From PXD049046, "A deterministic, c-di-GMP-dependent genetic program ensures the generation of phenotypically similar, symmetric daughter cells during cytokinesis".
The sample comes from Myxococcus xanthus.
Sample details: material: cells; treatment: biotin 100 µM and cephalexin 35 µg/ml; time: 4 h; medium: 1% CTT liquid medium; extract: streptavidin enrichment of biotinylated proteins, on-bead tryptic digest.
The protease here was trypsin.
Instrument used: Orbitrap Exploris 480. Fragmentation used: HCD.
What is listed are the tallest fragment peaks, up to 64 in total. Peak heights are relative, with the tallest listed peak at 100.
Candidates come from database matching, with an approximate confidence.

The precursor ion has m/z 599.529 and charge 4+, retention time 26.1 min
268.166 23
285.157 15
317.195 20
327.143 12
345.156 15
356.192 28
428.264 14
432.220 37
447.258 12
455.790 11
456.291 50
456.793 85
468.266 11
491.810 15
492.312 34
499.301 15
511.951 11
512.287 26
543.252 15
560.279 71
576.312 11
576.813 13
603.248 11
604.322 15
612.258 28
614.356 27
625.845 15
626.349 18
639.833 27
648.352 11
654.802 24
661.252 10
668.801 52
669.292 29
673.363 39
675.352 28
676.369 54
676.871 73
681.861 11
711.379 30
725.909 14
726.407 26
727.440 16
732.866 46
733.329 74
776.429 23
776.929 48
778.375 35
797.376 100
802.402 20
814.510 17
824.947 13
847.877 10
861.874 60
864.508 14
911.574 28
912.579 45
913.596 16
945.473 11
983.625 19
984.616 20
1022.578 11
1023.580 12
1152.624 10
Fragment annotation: y3 at 317.20, y4 at 432.22, y5 at 560.28, y6 at 673.36, y7 at 802.40, b10++ at 612.26, b11++ at 668.80, b12++ at 733.33, b14++ at 861.87, y5-NH3 at 543.25, b10-H2O++ at 603.25
ID: REEMDGRDFSLEQELQDAAR - fairly confident
Mods: none; Chemical formula: C97H155N31O38S; Theoretical neutral mass: 2394.0870 Da; Share of listed intensity explained: 25%; Precursor neutral mass: 2394.087 Da
Another precursor seems to contribute: GWTVTVESAHLSVGPVR/3 at m/z 598.99, with b3 at 345.16, y4 at 428.26, y8 at 864.51, y10 at 1022.58